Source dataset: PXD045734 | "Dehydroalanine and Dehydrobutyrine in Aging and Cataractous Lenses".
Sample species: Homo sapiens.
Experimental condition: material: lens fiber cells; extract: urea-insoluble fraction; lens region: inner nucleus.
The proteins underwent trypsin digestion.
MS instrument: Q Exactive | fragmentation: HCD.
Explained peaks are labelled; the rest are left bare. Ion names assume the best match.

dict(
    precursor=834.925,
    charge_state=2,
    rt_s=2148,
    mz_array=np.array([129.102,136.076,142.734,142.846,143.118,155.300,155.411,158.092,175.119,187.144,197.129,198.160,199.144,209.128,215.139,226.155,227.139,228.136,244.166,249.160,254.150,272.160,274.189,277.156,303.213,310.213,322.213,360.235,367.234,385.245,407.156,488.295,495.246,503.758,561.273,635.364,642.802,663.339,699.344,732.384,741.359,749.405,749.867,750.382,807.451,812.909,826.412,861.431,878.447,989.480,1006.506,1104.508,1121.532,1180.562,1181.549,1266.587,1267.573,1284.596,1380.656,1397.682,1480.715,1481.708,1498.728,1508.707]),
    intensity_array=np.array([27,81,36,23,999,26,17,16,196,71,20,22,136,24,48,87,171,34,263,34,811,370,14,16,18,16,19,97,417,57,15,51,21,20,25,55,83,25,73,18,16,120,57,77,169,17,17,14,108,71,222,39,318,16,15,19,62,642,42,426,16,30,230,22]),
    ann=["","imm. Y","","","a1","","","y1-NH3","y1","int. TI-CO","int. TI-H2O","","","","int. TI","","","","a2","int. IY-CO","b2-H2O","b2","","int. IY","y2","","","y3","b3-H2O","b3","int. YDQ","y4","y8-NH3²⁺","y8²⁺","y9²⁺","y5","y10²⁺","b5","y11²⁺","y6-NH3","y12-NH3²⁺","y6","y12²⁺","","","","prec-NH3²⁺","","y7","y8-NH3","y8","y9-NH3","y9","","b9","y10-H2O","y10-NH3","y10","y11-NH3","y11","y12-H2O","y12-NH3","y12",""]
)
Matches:
#1 (+57.02)-ITIYDQENFQGKR (likely, 75%)